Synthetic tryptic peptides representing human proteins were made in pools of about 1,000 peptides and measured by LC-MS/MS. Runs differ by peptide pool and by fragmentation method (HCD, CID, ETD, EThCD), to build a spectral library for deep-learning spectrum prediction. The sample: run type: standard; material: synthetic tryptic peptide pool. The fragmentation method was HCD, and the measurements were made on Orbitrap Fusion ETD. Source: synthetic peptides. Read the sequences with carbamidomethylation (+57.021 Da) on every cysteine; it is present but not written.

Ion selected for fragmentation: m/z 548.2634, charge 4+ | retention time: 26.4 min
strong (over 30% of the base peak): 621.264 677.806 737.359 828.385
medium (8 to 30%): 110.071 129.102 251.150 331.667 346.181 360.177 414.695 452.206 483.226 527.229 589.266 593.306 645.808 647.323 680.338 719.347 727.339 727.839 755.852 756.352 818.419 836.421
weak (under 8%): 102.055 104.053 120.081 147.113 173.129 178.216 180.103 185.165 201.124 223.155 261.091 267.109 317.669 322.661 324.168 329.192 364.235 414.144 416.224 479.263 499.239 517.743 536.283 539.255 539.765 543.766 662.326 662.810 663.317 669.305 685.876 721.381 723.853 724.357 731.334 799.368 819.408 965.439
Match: HILDGGSGVIM[+15.9949]EHPGEESPGR
Reliability: 99%
Close rivals: none found
PTMs: oxidation on M11 | Elemental formula: C91H144N28O33S | Theoretical neutral mass: 2189.0171 Da | Cleavages seen: 14 of 20 | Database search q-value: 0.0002
Labelled peaks: 102.055 imm. E, 104.053 imm. M, 110.071 imm. H, 223.155 a2, 251.150 b2, 267.109 EH internal, 329.192 y3, 331.667 b7-H2O^2, 360.177 b8-H2O^2, 364.235 b3, 414.144 M[+15.9949]EH internal, 414.695 y8^2, 416.224 y4, 452.206 y12^3, 479.263 b4, 483.226 y9^2, 527.229 IM[+15.9949]EH internal, 536.283 b5, 539.765 b11-H2O^2, 543.766 prec-H2O^4, 589.266 y11-CH4SO^2, 593.306 b6, 621.264 y11^2, 645.808 y12-CH4SO^2, 662.326 b7-H2O, 677.806 y12^2, 680.338 b7, 719.347 b8-H2O, 723.853 y14-CH4SO^2, 724.357 y14-CH4SO^2 iso1, 727.339 y13^2, 727.839 y13^2 iso1, 731.334 y7, 737.359 b8, 755.852 y14^2, 756.352 y14^2 iso1, 799.368 y15^2, 818.419 b9-H2O, 828.385 y8, 836.421 b9, 965.439 y9